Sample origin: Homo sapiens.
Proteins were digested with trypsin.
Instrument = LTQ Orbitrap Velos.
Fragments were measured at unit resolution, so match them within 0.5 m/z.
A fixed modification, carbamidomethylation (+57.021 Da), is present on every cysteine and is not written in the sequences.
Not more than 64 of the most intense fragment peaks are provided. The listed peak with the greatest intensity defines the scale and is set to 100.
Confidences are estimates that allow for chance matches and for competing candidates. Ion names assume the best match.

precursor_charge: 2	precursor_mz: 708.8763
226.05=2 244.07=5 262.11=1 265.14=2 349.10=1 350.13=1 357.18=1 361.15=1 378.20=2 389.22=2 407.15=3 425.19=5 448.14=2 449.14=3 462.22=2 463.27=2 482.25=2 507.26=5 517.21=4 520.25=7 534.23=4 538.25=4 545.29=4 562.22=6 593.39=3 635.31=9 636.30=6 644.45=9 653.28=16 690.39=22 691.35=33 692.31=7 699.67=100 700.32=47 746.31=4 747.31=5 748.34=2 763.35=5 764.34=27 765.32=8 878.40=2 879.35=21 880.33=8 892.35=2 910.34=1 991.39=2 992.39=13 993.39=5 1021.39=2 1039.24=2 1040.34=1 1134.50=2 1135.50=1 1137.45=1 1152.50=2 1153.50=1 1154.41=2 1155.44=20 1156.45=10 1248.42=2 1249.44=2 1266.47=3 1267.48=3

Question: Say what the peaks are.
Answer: 265.14 y2 +NK(+4), 378.20 y3 +L, 507.26 y4 +E, 764.34 y6 +QE, 879.35 y7 +D, 992.39 y8 +I, 1155.44 y9 +Y, 644.45 y10(2+) +K(+4), 262.11 b2 +EK(+4), 425.19 b3 +Y, 538.25 b4 +I, 653.28 b5 +D, 910.34 b7 +QE, 1152.50 b9 +EL, 1266.47 b10 +N, 746.31 y6-18, 747.31 y6-17, 244.07 b2-18, 407.15 b3-18, 520.25 b4-18, 635.31 b5-18, 763.35 b6-18, 892.35 b7-18, 1021.39 b8-18, 1134.50 b9-18, 1249.44 b10-17, 699.67 parent-18(2+), 748.34 y6-17 iso1, 765.32 y6 iso1, 880.33 y7 iso1, 993.39 y8 iso1, 1153.50 b9 iso1, 1156.45 y9 iso1, 1267.48 b10 iso1

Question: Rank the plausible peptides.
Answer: EK(+4)YIDQEELNK(+4)
Conf.: high